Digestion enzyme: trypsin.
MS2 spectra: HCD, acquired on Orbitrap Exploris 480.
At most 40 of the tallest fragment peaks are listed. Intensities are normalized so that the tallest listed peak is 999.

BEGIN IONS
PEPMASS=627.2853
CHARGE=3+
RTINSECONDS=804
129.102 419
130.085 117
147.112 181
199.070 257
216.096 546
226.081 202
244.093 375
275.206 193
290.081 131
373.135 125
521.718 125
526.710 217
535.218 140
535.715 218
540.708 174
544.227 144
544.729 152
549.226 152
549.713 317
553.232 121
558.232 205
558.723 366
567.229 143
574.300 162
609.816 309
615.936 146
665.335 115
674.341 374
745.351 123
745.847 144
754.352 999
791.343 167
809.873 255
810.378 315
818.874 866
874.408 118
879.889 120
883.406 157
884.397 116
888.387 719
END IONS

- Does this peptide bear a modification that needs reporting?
  Yes, record carbamidomethylation on C4.

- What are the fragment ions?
  y1 +K = 147.112 | y2 +K = 275.206 | y9²⁺ = 574.300 | y10²⁺ +A = 609.816 | y11²⁺ +E = 674.341 | y12²⁺ +C(cam) = 754.352 | y13²⁺ +E = 818.874 | y14²⁺ +E = 883.406 | b2 +NE = 244.093 | b3 +E = 373.135 | y1-H2O = 129.102 | y1-NH3 = 130.085 | y11-H2O²⁺ = 665.335 | y12-H2O²⁺ = 745.351 | y12-NH3²⁺ = 745.847 | y13-H2O²⁺ = 809.873 | b2-H2O = 226.081 | a2 = 216.096 | int. EC(cam) = 290.081 | y13-H2O²⁺ iso1 = 810.378

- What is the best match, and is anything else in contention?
  1. NEEC(cam)EAEEERLSEKK: 99%

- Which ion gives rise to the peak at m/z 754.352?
  The m/z 754.352 peak is y12²⁺, meaning the last 12 residues (CEAEEERLSEKK), charge 2+.

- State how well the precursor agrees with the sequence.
  Theory gives m/z 627.2828; the error is then +4.0 ppm.

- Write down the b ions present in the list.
  b2 and b3.

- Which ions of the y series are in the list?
  y1, y2, y9, y10, y11, y12, y13 and y14.